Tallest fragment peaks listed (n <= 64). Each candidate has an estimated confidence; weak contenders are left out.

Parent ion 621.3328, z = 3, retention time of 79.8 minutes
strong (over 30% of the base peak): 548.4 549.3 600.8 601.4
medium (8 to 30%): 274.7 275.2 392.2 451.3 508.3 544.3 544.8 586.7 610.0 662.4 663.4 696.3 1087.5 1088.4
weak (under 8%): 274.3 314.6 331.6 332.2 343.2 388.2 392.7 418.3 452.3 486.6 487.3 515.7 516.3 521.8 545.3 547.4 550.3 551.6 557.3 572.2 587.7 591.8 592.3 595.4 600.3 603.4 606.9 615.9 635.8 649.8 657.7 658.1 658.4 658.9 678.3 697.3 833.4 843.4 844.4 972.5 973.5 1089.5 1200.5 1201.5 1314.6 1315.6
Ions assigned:
m/z 451.3: y1
m/z 548.4: y2
m/z 274.7: y2++
m/z 662.4: y3
m/z 388.2: y4++
m/z 696.3: b3
m/z 843.4: b4
m/z 972.5: b5
m/z 1087.5: b6
m/z 544.3: b6++
m/z 1200.5: b7
m/z 600.8: b7++
m/z 1314.6: b8
m/z 678.3: b3-H2O
m/z 591.8: b7-H2O++
m/z 392.2: a1
m/z 452.3: y1 iso1
m/z 549.3: y2 iso1
Best candidate: (tmtpro)-DFEFEDLNPK(tmtpro)
ID confidence: 99%
Theoretical neutral mass: 1860.9755 Da | Bond coverage: 7 of 9 | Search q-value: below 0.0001 | Protein match: Sec-independent protein translocase protein TatB (tatB, A0A291QFQ5) | Protein positions: 61-70 | Precursor neutral mass: 1860.977 Da

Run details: Sample origin: Streptomyces formicae. Conditions of this sample: material: whole-cell biomass; medium: SFM agar; time: 5 days growth. Proteins were digested with trypsin. For these measurements the instrument was Orbitrap Eclipse and fragmentation was done by CID. Low-resolution MS/MS; allow 0.5 m/z on fragment masses.